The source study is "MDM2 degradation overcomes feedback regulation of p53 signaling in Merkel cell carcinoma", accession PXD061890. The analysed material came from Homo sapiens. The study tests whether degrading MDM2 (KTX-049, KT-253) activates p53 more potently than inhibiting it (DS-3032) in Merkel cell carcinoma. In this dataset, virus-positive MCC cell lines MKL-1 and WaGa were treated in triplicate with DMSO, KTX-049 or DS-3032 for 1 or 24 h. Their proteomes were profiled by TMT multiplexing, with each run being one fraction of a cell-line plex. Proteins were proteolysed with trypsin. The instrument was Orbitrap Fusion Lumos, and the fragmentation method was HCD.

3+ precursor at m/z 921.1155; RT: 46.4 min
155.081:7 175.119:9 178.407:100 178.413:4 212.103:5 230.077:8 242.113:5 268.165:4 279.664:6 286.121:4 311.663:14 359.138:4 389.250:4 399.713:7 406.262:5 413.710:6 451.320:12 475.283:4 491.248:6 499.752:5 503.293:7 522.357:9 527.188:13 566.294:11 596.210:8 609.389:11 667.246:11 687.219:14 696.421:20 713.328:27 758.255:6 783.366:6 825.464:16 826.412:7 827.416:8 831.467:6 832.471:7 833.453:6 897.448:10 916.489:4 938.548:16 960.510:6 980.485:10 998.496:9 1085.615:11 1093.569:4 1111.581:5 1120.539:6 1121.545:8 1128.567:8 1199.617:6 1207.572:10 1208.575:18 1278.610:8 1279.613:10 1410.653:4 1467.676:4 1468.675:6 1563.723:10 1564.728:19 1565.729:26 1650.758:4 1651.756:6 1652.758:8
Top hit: (+304.21)-TC(+57.02)M(+15.99)IATISPGMASC(+57.02)ENTLNTLR
Confidence: 99%
Chemical formula: C106[13C]7H194N30[15N]2O39S4 | Calculated monoisotopic mass: 2760.3239 Da | Precursor error: +0.3 ppm | Bonds covered: 16 of 21 | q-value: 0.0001 | Protein: Kinesin-like protein KIF2A (KIF2A, O00139) | Protein positions: 524-545 | Precursor neutral mass: 2760.325 Da
Identified fragments: 175.119 (y1), 242.113 (internal-SPG), 286.121 (internal-PGM), 389.250 (y3), 406.262 (b1), 503.293 (y4), 566.294 (b2), 713.328 (b3), 826.412 (b4), 831.467 (y7), 833.453 (b5-CH4SO), 897.448 (b5), 960.510 (y8), 980.485 (b6-H2O), 998.496 (b6), 1093.569 (b7-H2O), 1111.581 (b7), 1120.539 (y9), 1121.545 (y9 iso1), 1207.572 (y10), 1278.610 (y11), 1279.613 (y11 iso1), 1563.723 (y14), 1650.758 (y15), 1651.756 (y15 iso1), 1652.758 (y15 iso2)